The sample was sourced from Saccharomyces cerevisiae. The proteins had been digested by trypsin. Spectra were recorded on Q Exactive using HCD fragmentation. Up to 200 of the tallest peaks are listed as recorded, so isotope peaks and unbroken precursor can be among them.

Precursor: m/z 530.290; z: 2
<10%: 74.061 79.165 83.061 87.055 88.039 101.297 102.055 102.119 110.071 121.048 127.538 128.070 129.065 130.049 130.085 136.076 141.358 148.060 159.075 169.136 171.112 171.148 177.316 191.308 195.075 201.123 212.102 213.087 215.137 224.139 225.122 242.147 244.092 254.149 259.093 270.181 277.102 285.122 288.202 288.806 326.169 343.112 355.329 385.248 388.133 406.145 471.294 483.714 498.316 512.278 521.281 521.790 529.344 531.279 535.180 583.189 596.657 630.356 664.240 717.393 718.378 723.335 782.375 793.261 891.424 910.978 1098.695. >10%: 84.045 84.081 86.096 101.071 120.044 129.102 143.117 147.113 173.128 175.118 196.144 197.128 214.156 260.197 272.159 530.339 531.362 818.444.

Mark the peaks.
imm T 74.061
imm Q-17 84.045
imm K-17 84.081
imm L/I 86.096
imm N 87.055
a1 101.071
y1-18 129.102
y1-17 130.085
y1 147.113
a2 214.156
b2-18 224.139
b2-17 225.122
b2 242.147
y2 260.197
b3-17 326.169
prec-18(2+) 521.281
prec-17(2+) 521.790
y5 630.356
y6 717.393
b7-18 782.375
y7 818.444

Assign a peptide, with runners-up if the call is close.
QLTSNQQIK, near certain, 99%

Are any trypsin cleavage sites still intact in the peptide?
No missed cleavages.

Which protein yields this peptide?
Fork head protein homolog 2 (FKH2, P41813), residues 227 to 235.

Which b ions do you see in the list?
b2.